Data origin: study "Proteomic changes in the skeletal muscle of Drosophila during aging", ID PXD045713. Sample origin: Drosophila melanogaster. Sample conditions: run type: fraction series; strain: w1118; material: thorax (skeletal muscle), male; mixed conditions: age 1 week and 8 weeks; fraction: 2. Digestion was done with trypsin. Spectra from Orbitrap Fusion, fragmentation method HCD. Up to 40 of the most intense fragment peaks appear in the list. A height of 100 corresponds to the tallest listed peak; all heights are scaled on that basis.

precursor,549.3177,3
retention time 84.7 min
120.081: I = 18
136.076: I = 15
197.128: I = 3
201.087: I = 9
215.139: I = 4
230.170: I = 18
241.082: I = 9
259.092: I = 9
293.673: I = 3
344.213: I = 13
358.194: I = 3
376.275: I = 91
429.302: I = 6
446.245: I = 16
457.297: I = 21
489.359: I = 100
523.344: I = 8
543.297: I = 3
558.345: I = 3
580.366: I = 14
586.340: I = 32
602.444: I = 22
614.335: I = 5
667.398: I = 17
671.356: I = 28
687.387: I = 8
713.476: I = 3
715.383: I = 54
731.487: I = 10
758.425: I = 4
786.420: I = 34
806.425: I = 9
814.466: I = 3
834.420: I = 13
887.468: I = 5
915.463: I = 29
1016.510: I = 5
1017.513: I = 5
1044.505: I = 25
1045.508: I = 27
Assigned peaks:
- y1 +K(+229.16), 376.275
- y2 +L, 489.359
- y3 +I, 602.444
- y4 +E, 731.487
- b1 +(+229.16)-N, 344.213
- b2 +I, 457.297
- b3 +E, 586.340
- b4 +E, 715.383
- b5 +A, 786.420
- b6 +E, 915.463
- b7 +E, 1044.505
- y4-H2O, 713.476
- a2, 429.302
- a3, 558.345
- a4, 687.387
- a5, 758.425
- a6, 887.468
- a7, 1016.510
- internal EA, 201.087
- internal EE-H2O, 241.082
- internal EE, 259.092
- whole tag, 230.170
- a7 iso1, 1017.513
- b7 iso1, 1045.508
Hits: {"(+229.16)-NIEEAEEILK(+229.16)": "99%"}
Modifications: a TMT 6/10/11-plex tag on the N-terminus and a TMT 6/10/11-plex tag on K10
Chemical formula: C67[13C]8H126N14[15N]2O24
Mass error: -1.7 ppm
Share of listed intensity explained: 77%
Cleavages seen: 9 of 9
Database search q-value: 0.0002
Source protein: Titin (sls, Q9I7U4)
Location: 14922-14931
Order not fixed by the main ion series: none